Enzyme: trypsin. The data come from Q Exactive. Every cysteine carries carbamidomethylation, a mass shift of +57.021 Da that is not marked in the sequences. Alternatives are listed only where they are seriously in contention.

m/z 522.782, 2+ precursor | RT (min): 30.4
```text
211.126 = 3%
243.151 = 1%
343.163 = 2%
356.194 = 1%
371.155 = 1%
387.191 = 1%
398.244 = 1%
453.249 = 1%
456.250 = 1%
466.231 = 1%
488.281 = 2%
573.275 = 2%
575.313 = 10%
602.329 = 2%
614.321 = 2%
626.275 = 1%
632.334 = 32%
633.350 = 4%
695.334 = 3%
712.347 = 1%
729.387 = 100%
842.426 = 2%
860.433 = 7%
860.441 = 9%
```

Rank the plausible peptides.
ALMPGSELAR - 99%

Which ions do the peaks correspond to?
y7-H2O 2+ 356.194; int(PGSE) 371.155; y4 488.281; y5 575.313; y6-H2O 614.321; y6 632.334; y7 729.387; y8 860.433